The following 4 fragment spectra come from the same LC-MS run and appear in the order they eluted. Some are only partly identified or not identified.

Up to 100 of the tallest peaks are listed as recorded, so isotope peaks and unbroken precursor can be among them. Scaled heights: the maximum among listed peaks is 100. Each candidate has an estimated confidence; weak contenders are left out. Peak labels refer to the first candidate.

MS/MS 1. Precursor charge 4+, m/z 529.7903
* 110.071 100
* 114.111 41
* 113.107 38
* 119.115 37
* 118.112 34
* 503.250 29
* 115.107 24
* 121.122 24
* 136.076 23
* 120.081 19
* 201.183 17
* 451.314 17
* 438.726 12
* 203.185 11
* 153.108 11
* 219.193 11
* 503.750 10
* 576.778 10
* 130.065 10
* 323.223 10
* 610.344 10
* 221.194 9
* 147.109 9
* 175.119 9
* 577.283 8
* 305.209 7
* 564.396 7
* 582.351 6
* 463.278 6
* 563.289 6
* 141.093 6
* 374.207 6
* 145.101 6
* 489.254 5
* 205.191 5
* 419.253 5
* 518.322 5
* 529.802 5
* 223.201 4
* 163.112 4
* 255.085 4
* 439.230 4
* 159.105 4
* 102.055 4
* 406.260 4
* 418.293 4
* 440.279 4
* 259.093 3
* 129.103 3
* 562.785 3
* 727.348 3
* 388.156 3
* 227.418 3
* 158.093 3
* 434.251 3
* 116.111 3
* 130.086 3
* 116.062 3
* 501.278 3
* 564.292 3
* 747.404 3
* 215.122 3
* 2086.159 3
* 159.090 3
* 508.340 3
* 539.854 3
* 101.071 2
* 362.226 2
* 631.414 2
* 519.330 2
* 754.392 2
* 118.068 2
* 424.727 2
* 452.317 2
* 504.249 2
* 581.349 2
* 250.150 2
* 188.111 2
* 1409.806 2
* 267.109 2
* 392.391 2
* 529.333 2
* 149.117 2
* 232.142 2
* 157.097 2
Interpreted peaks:
Imm-H: 110.071
tag reporter: 114.111
tag reporter: 113.107
tag reporter: 119.115
tag reporter: 118.112
b6²⁺: 503.250
tag reporter: 115.107
tag reporter: 121.122
Imm-Y: 136.076
y1: 451.314
b5²⁺: 438.726
b6²⁺ 13C: 503.750
b7²⁺: 576.778
b3: 610.344
b7²⁺ 13C: 577.283
tag ion: 305.209
y2: 564.396
a3: 582.351
b2: 463.278
b4²⁺: 374.207
b5²⁺ 13C: 439.230
Imm-E: 102.055
b1: 406.260
tag reporter: 116.111
b4: 747.404
y1 13C: 452.317
b6²⁺ 13C2: 504.249
int HE: 267.109
Likeliest peptide: [+304.2054]-TGFHEEFVHYLK[+304.2054] selected as M+1 [near certain]
Calculated mass: 2114.1410 Da
Matched intensity: 64%
Cleavages seen: 9 of 11

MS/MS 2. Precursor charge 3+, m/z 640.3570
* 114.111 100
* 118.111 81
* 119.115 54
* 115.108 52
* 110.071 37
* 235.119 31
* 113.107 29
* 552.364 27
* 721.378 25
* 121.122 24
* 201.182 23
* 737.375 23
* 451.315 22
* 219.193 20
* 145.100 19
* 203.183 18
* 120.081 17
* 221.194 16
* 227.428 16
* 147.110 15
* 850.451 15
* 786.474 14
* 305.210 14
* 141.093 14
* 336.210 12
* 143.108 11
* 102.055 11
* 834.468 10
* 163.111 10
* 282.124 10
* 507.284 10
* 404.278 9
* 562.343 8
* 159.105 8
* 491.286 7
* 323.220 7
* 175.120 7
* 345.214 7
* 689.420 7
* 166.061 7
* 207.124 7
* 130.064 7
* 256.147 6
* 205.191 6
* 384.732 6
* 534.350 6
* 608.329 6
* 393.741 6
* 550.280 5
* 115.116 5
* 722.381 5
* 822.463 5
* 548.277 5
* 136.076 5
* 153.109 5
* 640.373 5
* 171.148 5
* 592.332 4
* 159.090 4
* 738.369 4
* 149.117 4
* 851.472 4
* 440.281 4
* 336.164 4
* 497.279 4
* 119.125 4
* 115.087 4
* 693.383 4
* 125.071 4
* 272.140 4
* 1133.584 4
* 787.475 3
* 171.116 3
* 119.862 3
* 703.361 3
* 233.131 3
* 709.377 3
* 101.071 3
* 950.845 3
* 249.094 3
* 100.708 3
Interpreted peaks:
tag reporter: 114.111
tag reporter: 118.111
tag reporter: 119.115
tag reporter: 115.108
Imm-H: 110.071
tag reporter: 113.107
y2: 552.364
tag reporter: 121.122
b3: 737.375
y1: 451.315
b4: 850.451
y4: 786.474
tag ion: 305.210
y3-H2O²⁺: 336.210
Imm-E: 102.055
b1: 507.284
y3²⁺: 345.214
y3: 689.420
y4-H2O²⁺: 384.732
y2-H2O: 534.350
b2: 608.329
y4²⁺: 393.741
tag reporter: 115.116
a4: 822.463
Imm-W: 159.090
int PHT: 336.164
b6: 1133.584
y4 13C: 787.475
a3: 709.377
Likeliest peptide: [+304.2054]-W[+15.9949]TELPWPHTK[+304.2054] [long shot]; or [+304.2054]-WTELP[+15.9949]WPHTK[+304.2054] [long shot]; or [+304.2054]-WTELPW[+15.9949]PHTK[+304.2054] [long shot]

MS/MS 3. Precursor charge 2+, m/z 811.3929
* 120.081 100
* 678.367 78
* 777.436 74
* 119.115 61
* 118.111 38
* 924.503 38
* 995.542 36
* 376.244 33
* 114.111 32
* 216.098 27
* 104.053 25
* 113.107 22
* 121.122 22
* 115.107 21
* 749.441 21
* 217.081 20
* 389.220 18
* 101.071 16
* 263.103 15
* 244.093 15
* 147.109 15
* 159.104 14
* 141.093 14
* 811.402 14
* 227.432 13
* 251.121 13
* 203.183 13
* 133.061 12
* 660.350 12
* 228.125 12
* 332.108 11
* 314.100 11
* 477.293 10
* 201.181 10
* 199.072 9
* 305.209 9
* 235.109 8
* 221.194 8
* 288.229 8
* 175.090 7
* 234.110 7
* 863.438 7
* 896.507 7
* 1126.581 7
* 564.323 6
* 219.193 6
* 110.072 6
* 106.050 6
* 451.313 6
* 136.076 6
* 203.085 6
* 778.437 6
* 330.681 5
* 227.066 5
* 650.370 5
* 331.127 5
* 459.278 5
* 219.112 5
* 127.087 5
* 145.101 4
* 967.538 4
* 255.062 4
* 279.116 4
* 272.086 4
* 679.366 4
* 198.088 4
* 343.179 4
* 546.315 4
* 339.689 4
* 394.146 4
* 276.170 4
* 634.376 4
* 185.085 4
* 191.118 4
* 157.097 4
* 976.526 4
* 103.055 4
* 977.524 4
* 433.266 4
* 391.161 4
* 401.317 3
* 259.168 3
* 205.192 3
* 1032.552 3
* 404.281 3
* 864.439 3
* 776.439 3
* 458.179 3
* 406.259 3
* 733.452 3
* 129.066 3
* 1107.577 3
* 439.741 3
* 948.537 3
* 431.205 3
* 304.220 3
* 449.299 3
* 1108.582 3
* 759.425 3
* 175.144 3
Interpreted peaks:
b4: 678.367
b5: 777.436
tag reporter: 119.115
tag reporter: 118.111
b6: 924.503
b7: 995.542
b1: 376.244
tag reporter: 114.111
y2-H2O: 216.098
Imm-M: 104.053
tag reporter: 113.107
tag reporter: 121.122
tag reporter: 115.107
a5: 749.441
y2-NH3: 217.081
Imm-Q: 101.071
int FD: 263.103
int DQ: 244.093
int MF-CO: 251.121
b4-H2O: 660.350
y3-NH3: 332.108
b2: 477.293
tag ion: 305.209
int FD-CO: 235.109
int AM-CO: 175.090
y2: 234.110
a6: 896.507
b8: 1126.581
b3: 564.323
y1: 106.050
int AM: 203.085
b5 13C: 778.437
a4: 650.370
y3-H2O: 331.127
b2-H2O: 459.278
int FA: 219.112
int MF: 279.116
b4 13C: 679.366
b3-H2O: 546.315
int FA-CO: 191.118
int FDQ: 391.161
a2: 449.299
b5-H2O: 759.425
Likeliest peptide: [+304.2054]-ATSNVFAMFDQS [near certain]
Calculated mass: 1620.7761 Da
Error: -3.0 ppm
Matched intensity: 63%
Cleavages seen: 10 of 11

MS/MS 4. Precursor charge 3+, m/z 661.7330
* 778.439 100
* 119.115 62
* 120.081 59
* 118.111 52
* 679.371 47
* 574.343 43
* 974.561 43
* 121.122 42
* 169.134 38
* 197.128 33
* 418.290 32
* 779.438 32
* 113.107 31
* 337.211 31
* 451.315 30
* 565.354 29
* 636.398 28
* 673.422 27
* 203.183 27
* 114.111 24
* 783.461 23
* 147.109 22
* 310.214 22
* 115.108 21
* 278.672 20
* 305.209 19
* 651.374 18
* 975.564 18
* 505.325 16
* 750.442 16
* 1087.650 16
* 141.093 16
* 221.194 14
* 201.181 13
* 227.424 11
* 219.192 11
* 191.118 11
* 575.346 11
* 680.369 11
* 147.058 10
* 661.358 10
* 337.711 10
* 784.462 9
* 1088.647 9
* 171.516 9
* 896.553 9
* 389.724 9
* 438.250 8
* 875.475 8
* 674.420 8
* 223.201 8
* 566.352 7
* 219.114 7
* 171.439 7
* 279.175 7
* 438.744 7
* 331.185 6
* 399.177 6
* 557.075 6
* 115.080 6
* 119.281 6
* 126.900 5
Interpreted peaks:
b4: 778.439
tag reporter: 119.115
tag reporter: 118.111
b3: 679.371
b6: 974.561
tag reporter: 121.122
int VP-CO: 169.134
int VP: 197.128
b1: 418.290
b4 13C: 779.438
tag reporter: 113.107
y1: 451.315
y2: 565.354
y3: 636.398
tag reporter: 114.111
y4: 783.461
tag reporter: 115.108
tag ion: 305.209
a3: 651.374
b6 13C: 975.564
b2: 505.325
a4: 750.442
b7: 1087.650
b3 13C: 680.369
y4 13C: 784.462
b7 13C: 1088.647
y5: 896.553
y2 13C: 566.352
Likeliest peptide: [+304.2054]-LSC[+71.0371]VPVLIFANK[+304.2054] [likely]

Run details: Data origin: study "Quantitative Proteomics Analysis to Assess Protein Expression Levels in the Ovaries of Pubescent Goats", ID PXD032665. organism=Capra hircus. The study compares ovarian protein abundance between prepubertal and pubertal goats of an indigenous breed to find proteins linked to puberty onset. Left ovaries from three prepubertal and three pubertal goats were labelled with iTRAQ, pooled and analysed together by LC-MS/MS. Experimental condition: strain: Anhui white goat; material: ovary; itraq mix: prepubertal and pubertal ovaries. Peptides were produced with trypsin as the protease. Acquired on Q Exactive HF.